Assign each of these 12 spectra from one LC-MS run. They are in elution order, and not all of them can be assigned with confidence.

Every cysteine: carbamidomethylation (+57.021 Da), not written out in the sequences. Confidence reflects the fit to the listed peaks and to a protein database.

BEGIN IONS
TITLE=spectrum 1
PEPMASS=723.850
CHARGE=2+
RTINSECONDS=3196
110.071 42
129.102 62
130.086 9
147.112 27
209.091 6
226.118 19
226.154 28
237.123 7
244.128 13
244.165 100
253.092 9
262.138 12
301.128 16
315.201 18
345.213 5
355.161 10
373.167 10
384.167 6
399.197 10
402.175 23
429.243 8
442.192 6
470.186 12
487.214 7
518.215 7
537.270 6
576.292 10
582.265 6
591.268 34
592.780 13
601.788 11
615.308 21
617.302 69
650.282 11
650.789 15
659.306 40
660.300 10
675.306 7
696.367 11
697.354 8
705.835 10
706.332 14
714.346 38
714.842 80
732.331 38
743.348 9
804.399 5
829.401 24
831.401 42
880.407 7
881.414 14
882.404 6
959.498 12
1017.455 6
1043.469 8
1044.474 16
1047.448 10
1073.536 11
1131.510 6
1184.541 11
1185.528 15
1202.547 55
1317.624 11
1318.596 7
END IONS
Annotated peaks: {"y1 +K": 147.11, "y2 +P": 244.17, "y3 +A": 315.20, "y4 +N": 429.24, "y6 +GM": 617.30, "y7 +D": 732.33, "y8 +V": 831.40, "y9 +K": 959.50, "y10 +N": 1073.54, "y10^2": 537.27, "y12^2 +DE": 659.31, "b2 +KD": 244.13, "b3 +E": 373.17, "b4 +N": 487.21, "b5 +K": 615.31, "b7 +VD": 829.40, "b9 +GM": 1017.46, "b10 +N": 1131.51, "b11 +A": 1202.55, "y1-18": 129.10, "y1-17": 130.09, "y2-18": 226.15, "y12-17^2": 650.79, "b2-18": 226.12, "b3-18": 355.16, "b4-17": 470.19, "b6-18": 696.37, "b6-17": 697.35, "b11-18": 1184.54, "b11-17": 1185.53, "precursor-18^2": 714.35, "precursor-17^2": 714.84}
Suggested sequence: KDENKVDGMNAPK via the M+1 peak (90%)
PTMs: none
Calculated monoisotopic mass: 1444.6980 Da
Explained intensity: 69%
Bonds covered: 11 of 12
Organism: Homo sapiens
Measured neutral mass: 1445.685 Da (M+1 peak)

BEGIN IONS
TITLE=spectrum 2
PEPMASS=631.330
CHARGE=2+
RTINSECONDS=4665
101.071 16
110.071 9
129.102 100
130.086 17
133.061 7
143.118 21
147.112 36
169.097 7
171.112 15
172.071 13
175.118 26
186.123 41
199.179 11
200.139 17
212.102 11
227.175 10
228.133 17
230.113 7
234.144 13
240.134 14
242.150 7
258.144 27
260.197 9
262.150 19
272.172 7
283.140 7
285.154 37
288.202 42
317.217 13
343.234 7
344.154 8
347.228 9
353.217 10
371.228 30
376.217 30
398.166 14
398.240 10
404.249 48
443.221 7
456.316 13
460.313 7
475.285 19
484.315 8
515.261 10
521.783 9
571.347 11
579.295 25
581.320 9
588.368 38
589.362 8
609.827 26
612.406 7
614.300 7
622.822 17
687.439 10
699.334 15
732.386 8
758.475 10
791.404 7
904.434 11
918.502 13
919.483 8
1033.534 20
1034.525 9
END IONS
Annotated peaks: {"y1 +K": 147.11, "y3 +TQ": 376.22, "y4 +V": 475.29, "y5 +I": 588.37, "y6 +V": 687.44, "y7 +A": 758.48, "y8 +C": 918.50, "y9 +D": 1033.53, "y10^2 +K": 581.32, "b3 +[Carbamyl]-GKD": 344.15, "y1-18": 129.10, "y1-17": 130.09, "y2-17": 258.14, "y5-17": 571.35, "y7-17^2": 371.23, "b2-17": 212.10, "precursor-17^2": 622.82, "Q immonium": 101.07}
Suggested sequence: [Carbamyl]-GKDCAVIVTQK (99%)
PTMs: carbamylation on the N-terminus
Calculated monoisotopic mass: 1260.6496 Da
Explained intensity: 39%
Bonds covered: 9 of 10
Organism: Homo sapiens
Measured neutral mass: 1260.645 Da

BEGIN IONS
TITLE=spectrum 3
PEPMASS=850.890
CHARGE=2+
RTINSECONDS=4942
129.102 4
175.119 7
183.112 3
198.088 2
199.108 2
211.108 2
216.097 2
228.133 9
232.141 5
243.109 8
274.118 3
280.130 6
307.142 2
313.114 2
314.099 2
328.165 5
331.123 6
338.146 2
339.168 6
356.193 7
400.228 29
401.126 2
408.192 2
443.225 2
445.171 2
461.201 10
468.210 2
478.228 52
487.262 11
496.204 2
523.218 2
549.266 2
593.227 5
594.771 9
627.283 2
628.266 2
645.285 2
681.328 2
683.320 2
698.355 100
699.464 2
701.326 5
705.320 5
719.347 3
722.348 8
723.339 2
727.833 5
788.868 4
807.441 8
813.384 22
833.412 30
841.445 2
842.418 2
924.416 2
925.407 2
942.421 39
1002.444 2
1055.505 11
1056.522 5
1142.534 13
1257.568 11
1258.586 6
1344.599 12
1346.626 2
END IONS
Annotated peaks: {"y1 +R": 175.12, "y2 +G": 232.14, "y4 +PA": 400.23, "y5 +S": 487.26, "y7 +PN": 698.36, "y8 +D": 813.38, "y9 +E": 942.42, "y10 +I": 1055.51, "y11 +S": 1142.53, "y12 +D": 1257.57, "y13 +S": 1344.60, "b2 +LN": 228.13, "b3 +Q": 356.19, "b4 +S": 443.23, "b6 +DS": 645.29, "b9 +IED": 1002.44, "y7-17": 681.33, "y9-18": 924.42, "y9-17": 925.41, "y14-18^2": 727.83, "b2-17": 211.11, "b3-17": 339.17, "b6-18": 627.28, "b6-17": 628.27, "internal QS-18": 198.09, "internal QS": 216.10, "internal NQ": 243.11, "internal QSD-18": 313.11, "internal QSD": 331.12}
Suggested sequence: LNQSDSIEDPNSPAGR via the M+1 peak (90%)
PTMs: none
Calculated monoisotopic mass: 1698.7809 Da
Explained intensity: 61%
Bonds covered: 12 of 15
Organism: Homo sapiens
Measured neutral mass: 1699.765 Da (M+1 peak)

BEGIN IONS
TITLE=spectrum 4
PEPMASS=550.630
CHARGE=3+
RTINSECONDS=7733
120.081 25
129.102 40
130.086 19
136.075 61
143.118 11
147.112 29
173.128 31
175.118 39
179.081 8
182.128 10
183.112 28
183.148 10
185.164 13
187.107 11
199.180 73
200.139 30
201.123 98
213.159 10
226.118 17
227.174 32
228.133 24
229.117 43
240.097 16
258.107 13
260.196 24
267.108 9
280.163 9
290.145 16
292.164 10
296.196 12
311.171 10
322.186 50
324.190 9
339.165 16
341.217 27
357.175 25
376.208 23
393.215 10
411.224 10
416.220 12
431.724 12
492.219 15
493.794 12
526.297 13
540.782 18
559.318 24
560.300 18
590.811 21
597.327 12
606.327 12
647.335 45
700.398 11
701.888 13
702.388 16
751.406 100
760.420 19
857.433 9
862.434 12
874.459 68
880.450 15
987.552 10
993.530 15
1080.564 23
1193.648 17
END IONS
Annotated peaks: {"y1 +K": 147.11, "y2 +L": 260.20, "y4 +HE": 526.30, "y6 +PQ": 751.41, "y6^2": 376.21, "y7 +E": 880.45, "y8 +L": 993.53, "y9 +S": 1080.56, "y9^2": 540.78, "y10 +L": 1193.65, "y10^2": 597.33, "b2 +VE": 229.12, "b3 +Q": 357.18, "y1-18": 129.10, "y1-17": 130.09, "y7-18": 862.43, "y7-18^2": 431.72, "y12-18^2": 701.89, "b3-18": 339.17, "a2": 201.12, "internal QVL": 341.22, "internal EPQH": 492.22, "y12-18^2 isotope": 702.39}
Suggested sequence: VEQVLSLEPQHELK via the M+1 peak (90%)
PTMs: none
Calculated monoisotopic mass: 1647.8832 Da
Explained intensity: 42%
Bonds covered: 10 of 13
Organism: Homo sapiens
Measured neutral mass: 1648.868 Da (M+1 peak)

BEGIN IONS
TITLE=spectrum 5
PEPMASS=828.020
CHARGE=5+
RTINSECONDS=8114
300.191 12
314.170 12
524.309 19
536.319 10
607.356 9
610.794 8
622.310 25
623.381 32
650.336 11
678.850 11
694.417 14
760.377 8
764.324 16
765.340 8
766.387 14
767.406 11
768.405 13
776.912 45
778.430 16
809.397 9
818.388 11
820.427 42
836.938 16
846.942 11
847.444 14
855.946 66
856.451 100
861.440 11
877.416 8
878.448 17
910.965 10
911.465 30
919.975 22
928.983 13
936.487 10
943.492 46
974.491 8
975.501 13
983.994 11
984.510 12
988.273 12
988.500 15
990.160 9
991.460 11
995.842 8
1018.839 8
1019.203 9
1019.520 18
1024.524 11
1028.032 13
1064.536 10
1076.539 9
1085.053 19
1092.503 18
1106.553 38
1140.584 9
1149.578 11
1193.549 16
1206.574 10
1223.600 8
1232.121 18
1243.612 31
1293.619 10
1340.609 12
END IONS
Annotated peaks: {"y7": 856.45, "y8 +S": 943.49, "y9 +Y": 1106.55, "y10 +H": 1243.61, "y10^2": 622.31, "y11^2 +I": 678.85, "y13^2 +PV": 776.91, "y14^2 +S": 820.43, "y15^2 +A": 855.95, "y16^2 +Q": 919.98, "y27^3": 995.84, "b3 +SVL": 300.19, "b5 +VH": 536.32, "b6 +A": 607.36, "b10": 936.49, "b11 +Q": 1064.54, "b16^2": 768.41, "b17^2 +H": 836.94, "b19^2 +PS": 928.98, "b21^2 +PT": 1028.03, "b22^2 +N": 1085.05, "b23^2 +Q[Deamidated]": 1149.58, "b24^3 +Q": 809.40, "y15-18^2": 846.94, "y16-18^2": 910.97, "y16-17^2": 911.47, "y17-18^2": 975.50, "y22-18^2": 1223.60, "b21-17^2": 1019.52, "b22-17^2": 1076.54, "y15-18^2 isotope": 847.44}
Suggested sequence: SVLVHAGSQGQSSALLHPSPTNQ[Deamidated]QASPVIHYSPTNQQLR (60%) / SVLVHAGSQGQSSALLHPSPTNQQASPVIHYSPTNQQLR via the M+1 peak (25%) / SVLVHAGSQGQSSALLHPSPTN[Deamidated]QQASPVIHYSPTNQQLR (10%)
Organism: Homo sapiens
Measured neutral mass: 4135.064 Da

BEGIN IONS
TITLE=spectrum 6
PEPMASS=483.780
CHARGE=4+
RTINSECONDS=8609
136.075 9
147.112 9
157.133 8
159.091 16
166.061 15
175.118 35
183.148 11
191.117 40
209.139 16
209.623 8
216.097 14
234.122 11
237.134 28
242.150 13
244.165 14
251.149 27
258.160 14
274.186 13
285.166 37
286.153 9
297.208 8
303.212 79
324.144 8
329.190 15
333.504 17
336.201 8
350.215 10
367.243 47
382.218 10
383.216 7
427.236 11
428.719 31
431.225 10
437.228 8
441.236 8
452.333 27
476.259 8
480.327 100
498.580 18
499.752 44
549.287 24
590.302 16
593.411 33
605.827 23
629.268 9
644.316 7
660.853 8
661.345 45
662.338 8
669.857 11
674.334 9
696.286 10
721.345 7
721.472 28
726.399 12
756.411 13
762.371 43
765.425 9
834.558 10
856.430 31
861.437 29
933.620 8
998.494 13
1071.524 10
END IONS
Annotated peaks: {"y1 +R": 175.12, "y2 +K": 303.21, "y3^2 +D": 209.62, "y6 +SQE": 762.37, "y7 +V": 861.44, "y7^2": 431.23, "y8 +H": 998.49, "y8^2": 499.75, "y8^3": 333.50, "y9^2 +V": 549.29, "y10^2 +L": 605.83, "y11^2 +Q": 669.86, "y12^2 +L": 726.40, "b3 +RPL": 367.24, "b4 +I": 480.33, "b5 +L": 593.41, "b5^2": 297.21, "b6 +Q": 721.47, "b7 +L": 834.56, "b8 +V": 933.62, "y11-18^2": 660.85, "y11-17^2": 661.35, "b2-17": 237.13, "b3-17": 350.22, "a4": 452.33, "internal SQ": 216.10, "internal LQ": 242.15, "internal VHV": 336.20}
Suggested sequence: RPLILQLVHVSQEDKR via the M+1 peak (90%)
PTMs: none
Calculated monoisotopic mass: 1930.1112 Da
Explained intensity: 59%
Bonds covered: 11 of 15
Organism: Homo sapiens
Measured neutral mass: 1931.091 Da (M+1 peak)

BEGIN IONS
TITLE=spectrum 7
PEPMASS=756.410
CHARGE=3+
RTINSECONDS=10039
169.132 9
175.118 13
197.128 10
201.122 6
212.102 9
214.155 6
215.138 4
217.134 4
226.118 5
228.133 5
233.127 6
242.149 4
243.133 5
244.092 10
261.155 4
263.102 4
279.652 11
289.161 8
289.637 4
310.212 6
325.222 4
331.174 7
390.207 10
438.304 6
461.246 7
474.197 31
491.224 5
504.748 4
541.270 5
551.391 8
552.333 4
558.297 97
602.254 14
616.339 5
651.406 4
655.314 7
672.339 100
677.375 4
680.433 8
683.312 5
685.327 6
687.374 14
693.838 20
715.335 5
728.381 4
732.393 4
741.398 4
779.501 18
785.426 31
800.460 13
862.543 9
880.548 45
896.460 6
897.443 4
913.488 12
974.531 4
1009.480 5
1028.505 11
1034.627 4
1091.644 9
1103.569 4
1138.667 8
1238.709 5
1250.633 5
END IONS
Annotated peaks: {"y1 +R": 175.12, "y2 +N": 289.16, "y3 +T": 390.21, "y4 +A": 461.25, "y5 +P": 558.30, "y5^2": 279.65, "y6 +N": 672.34, "y7 +I": 785.43, "y8 +Q": 913.49, "y9 +D": 1028.51, "y13^2": 693.84, "b3 +KPV": 325.22, "b4 +I": 438.30, "b5 +L": 551.39, "b6 +E": 680.43, "b7 +V": 779.50, "b8 +T": 880.55, "b10 +PG": 1034.63, "b11 +G": 1091.64, "b12 +F": 1238.71, "b13^2 +D": 677.38, "b14^2 +Q": 741.40, "y5-17": 541.27, "y6-17": 655.31, "y8-17": 896.46, "y13-17^2": 685.33, "b8-18": 862.54, "b14-18^2": 732.39, "internal PV-28": 169.13, "internal PV": 197.13, "internal VT": 201.12, "internal NP": 212.10, "internal QI-28": 214.16, "internal LE-28": 215.14, "internal IN": 228.13, "internal QI": 242.15, "internal LE": 243.13, "internal DQ": 244.09, "internal FD": 263.10, "internal PVI": 310.21, "internal PGGFD": 474.20, "internal PGGFDQ": 602.25, "internal PVILEV": 651.41}
Suggested sequence: KPVILEVTPGGFDQINPATNR via the M+1 peak (90%)
PTMs: none
Calculated monoisotopic mass: 2265.2117 Da
Explained intensity: 83%
Bonds covered: 17 of 20
Organism: Homo sapiens
Measured neutral mass: 2266.208 Da (M+1 peak)

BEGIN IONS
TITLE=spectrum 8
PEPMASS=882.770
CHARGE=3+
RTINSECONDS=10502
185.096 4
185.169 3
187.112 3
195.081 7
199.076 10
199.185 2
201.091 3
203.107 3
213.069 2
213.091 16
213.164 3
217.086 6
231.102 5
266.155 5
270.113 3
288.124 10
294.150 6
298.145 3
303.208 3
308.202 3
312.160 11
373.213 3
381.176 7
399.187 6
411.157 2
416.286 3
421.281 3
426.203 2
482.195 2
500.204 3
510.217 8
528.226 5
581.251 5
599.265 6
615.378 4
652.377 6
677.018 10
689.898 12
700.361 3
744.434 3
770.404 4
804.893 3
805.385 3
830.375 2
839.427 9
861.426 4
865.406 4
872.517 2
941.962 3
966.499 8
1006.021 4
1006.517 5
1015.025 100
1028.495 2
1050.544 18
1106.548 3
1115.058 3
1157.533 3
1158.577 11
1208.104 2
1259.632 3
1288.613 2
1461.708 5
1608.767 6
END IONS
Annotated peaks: {"y3 +GVK": 303.21, "y4 +L": 416.29, "y6 +AQ": 615.38, "y7 +E": 744.43, "y8 +K": 872.52, "y11 +EEE": 1259.63, "y13 +SD": 1461.71, "y14 +F": 1608.77, "y14^2": 804.89, "y15^2 +L": 861.43, "y17^2 +PL": 966.50, "y18^2 +P": 1015.03, "y19^2 +A": 1050.54, "y20^2 +E": 1115.06, "y21^2 +S": 1158.58, "y22^2 +V": 1208.10, "y23^3 +T": 839.43, "y18-18^2": 1006.02, "y18-17^2": 1006.52, "y20-17^2": 1106.55, "b3-18": 312.16, "b4-18": 399.19, "b5-18": 528.23, "b6-18": 599.27, "a2": 203.11, "internal PPLL": 421.28}
Suggested sequence: ETVSEAPPLLFSDEEEKEAQLGVK via the M+1 peak (90%)
PTMs: none
Calculated monoisotopic mass: 2644.3120 Da
Explained intensity: 56%
Bonds covered: 16 of 23
Measured neutral mass: 2645.288 Da (M+1 peak)

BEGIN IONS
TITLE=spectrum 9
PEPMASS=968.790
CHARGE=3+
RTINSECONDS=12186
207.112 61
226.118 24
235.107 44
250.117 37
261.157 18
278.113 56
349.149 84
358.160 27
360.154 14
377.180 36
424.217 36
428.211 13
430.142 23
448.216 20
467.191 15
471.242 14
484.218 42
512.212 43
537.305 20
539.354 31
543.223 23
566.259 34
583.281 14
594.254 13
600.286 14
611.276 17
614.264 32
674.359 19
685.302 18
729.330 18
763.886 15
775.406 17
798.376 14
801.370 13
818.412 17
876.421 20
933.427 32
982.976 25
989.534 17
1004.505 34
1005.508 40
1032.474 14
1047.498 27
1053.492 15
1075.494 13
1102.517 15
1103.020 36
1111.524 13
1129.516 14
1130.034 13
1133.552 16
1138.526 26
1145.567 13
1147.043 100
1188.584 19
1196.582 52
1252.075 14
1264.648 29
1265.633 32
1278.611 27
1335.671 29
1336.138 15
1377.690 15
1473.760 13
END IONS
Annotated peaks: {"y2 +NK": 261.16, "y3 +Y": 424.22, "y4 +I": 537.31, "y5 +H": 674.36, "y6 +T": 775.41, "y8 +TL": 989.53, "y10 +FQ": 1264.65, "y13^2 +YHA": 818.41, "y16^2 +VDD": 982.98, "y17^2 +E": 1047.50, "y18^2 +Q": 1111.52, "y19^2 +A": 1147.04, "y20^2 +V": 1196.58, "b2 +AY": 235.11, "b3 +N": 349.15, "b4 +Y": 512.21, "b5 +V": 611.28, "y18-18^2": 1102.52, "y18-17^2": 1103.02, "y19-17^2": 1138.53, "b5-17": 594.25, "a2": 207.11, "a4": 484.22, "a5": 583.28, "internal YN-28": 250.12, "internal YN": 278.11, "internal NYV": 377.18, "internal VAQE": 428.21, "internal NYVA": 448.22}
Suggested sequence: AYNYVAQEVDDYHAFQTLTHIYNK via the M+1 peak (90%)
PTMs: none
Calculated monoisotopic mass: 2902.3562 Da
Explained intensity: 57%
Bonds covered: 15 of 23
Organism: Homo sapiens
Measured neutral mass: 2903.348 Da (M+1 peak)

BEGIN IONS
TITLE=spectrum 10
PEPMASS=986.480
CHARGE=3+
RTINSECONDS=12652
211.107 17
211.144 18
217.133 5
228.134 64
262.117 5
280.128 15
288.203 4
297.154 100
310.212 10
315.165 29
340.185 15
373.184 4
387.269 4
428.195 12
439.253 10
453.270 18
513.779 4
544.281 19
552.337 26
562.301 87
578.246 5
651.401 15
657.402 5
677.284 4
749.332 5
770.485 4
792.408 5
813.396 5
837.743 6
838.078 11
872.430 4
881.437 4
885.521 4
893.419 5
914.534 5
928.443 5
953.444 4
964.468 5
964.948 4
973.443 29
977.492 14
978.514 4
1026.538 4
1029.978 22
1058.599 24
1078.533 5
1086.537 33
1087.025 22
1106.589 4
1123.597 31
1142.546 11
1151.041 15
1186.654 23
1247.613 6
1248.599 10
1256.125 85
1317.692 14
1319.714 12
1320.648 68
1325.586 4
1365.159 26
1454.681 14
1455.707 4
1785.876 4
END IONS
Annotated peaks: {"y2 +IR": 288.20, "y3 +V": 387.27, "y6 +AQA": 657.40, "y7 +L": 770.49, "y9 +GS": 914.53, "y11 +GS": 1058.60, "y12 +Q": 1186.65, "y13 +M": 1317.69, "y15^2 +EH": 792.41, "y17 +SD": 1785.88, "y17^2": 893.42, "y18^2 +C": 973.44, "y19^2 +I": 1029.98, "y20^2 +L": 1086.54, "y21^2 +E": 1151.04, "y23^2 +PL": 1256.13, "y25^2 +SM": 1365.16, "b2 +NL": 228.13, "b3 +S": 315.17, "y18-17^2": 964.95, "y21-17^2": 1142.55, "y23-17^2": 1247.61, "b2-17": 211.11, "b3-18": 297.15, "b4-18": 428.20, "b8-17": 881.44, "internal PL": 211.14, "internal PLE": 340.19, "internal PLEL": 453.27}
Suggested sequence: NLSMPLELICSDEHMQGSGSLAQAVIR via the M+1 peak (90%)
PTMs: only the fixed ones
Calculated monoisotopic mass: 2955.4252 Da
Explained intensity: 57%
Bonds covered: 17 of 26
Organism: Homo sapiens
Measured neutral mass: 2956.418 Da (M+1 peak)

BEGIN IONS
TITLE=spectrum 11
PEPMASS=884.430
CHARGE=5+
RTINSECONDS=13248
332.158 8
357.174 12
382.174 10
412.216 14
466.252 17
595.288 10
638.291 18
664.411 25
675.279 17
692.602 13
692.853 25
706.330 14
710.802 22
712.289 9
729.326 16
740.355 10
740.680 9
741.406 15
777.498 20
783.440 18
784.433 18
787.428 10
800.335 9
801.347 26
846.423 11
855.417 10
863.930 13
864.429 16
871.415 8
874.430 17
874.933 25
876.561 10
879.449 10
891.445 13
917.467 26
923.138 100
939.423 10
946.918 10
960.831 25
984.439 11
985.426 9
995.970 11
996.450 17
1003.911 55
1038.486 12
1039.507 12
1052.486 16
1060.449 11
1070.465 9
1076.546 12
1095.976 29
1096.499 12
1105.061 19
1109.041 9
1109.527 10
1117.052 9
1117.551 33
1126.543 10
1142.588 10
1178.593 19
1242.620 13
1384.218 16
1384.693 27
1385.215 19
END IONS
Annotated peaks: {"y6": 664.41, "y7 +L": 777.50, "y8 +V": 876.56, "y19^2": 1076.55, "y20^2 +G": 1105.06, "y21^2 +F": 1178.59, "y25^2": 1384.69, "b3 +AYF": 382.17, "b5 +QQ": 638.29, "b6 +Y": 801.35}
Suggested sequence: AYFQQYGCTFTAVIPTN[Deamidated]VFGPHDNFNIEDGHVLPGLIHK (85%)
PTMs: deamidation on N17
Calculated monoisotopic mass: 4417.1266 Da
Explained intensity: 17%
Bonds covered: 10 of 38
Organism: Homo sapiens
Measured neutral mass: 4417.114 Da

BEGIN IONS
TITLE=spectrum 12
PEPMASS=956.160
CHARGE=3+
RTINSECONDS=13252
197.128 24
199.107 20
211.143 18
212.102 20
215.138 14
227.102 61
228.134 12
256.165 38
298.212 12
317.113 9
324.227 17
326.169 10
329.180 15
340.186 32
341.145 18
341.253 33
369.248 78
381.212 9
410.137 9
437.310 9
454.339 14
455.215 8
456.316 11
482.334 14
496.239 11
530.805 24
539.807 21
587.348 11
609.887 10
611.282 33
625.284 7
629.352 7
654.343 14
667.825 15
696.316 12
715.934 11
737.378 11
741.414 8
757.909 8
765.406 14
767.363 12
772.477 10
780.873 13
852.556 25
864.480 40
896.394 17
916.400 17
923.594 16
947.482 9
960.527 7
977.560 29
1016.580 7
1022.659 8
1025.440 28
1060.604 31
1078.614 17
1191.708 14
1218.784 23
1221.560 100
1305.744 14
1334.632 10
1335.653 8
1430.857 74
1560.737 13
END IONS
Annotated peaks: {"y3 +YAK": 381.21, "y4 +D": 496.24, "y5 +E": 625.28, "y6 +A": 696.32, "y7 +A": 767.36, "y8 +E": 896.39, "y9 +E": 1025.44, "y11 +PV": 1221.56, "y11^2": 611.28, "y12 +L": 1334.63, "y12^2": 667.83, "y14 +PE": 1560.74, "y14^2": 780.87, "b2 +LP": 211.14, "b3 +I": 324.23, "b7": 765.41, "b8 +V": 864.48, "b9 +I": 977.56, "b10 +T": 1078.61, "b11 +I": 1191.71, "b12 +N": 1305.74, "b9-17": 960.53, "b10-18": 1060.60, "internal PVE": 326.17, "internal TIN": 329.18, "internal IPE": 340.19, "internal NPE": 341.15, "internal PVEE": 455.22, "internal PESQVI": 654.34}
Suggested sequence: LPIPESQVITINPELPVEEAAEDYAK via the M+1 peak (90%)
PTMs: none
Calculated monoisotopic mass: 2864.4695 Da
Explained intensity: 46%
Bonds covered: 17 of 25
Organism: Homo sapiens
Measured neutral mass: 2865.458 Da (M+1 peak)

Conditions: Source organism: Homo sapiens. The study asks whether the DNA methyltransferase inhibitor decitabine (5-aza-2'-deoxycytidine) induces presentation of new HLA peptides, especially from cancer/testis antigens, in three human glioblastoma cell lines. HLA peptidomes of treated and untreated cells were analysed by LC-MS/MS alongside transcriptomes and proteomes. Experimental condition: material: glioblastoma cell line cells. Fragmentation type: HCD.